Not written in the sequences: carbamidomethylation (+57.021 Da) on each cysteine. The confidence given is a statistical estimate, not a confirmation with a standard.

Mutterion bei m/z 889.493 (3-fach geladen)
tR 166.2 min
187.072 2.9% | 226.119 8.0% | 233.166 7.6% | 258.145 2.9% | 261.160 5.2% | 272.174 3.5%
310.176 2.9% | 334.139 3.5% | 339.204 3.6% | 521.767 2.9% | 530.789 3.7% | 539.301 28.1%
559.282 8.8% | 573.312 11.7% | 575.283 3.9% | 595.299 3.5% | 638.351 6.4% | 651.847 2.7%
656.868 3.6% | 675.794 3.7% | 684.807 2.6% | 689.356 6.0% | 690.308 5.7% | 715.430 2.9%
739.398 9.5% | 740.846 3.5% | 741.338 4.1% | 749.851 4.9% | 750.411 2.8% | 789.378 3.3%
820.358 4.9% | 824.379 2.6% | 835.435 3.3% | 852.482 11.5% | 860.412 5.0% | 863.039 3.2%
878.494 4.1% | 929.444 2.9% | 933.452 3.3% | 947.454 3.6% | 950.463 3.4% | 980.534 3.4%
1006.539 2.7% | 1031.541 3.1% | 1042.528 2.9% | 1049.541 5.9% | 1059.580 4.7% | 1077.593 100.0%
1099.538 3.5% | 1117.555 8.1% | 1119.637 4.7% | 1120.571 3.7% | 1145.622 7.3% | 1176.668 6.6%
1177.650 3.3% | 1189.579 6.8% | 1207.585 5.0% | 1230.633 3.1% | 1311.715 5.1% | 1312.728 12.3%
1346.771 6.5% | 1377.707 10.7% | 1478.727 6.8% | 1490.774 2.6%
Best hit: LFPSQYVDVASLGLVPQLTGGTLYK
Certainty: secure, 99%
Protein match: Protein transport protein Sec24D (SEC24D, O94855) | Position in protein: 636-660 | Protein's organism: Homo sapiens
Identified fragments:
  226.12 int PQ
  233.17 a_2+
  258.15 int VAS
  261.16 b_2+
  310.18 y_2+
  339.20 int PQL
  530.79 y_10-NH3++
  539.30 y_10++
  575.28 int PSQYV
  638.35 y_6+
  690.31 int PSQYVD
  739.40 y_7+
  835.44 b_7+
  852.48 y_8+
  950.46 b_8+
  980.53 y_9+
  1059.58 y_10-H2O+
  1077.59 y_10+
  1120.57 b_10+
  1176.67 y_11+
  1189.58 b_11-H2O+
  1346.77 y_13+
  1377.71 b_13+

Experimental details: Sample from Homo sapiens. Sample conditions: run type: fraction series; material: cell lysate tryptic digest; method: 2D SCX-RP UHPLC-MS/MS, long gradients; fraction: SCX 20 mM salt step. Precursor fragmentation: HCD.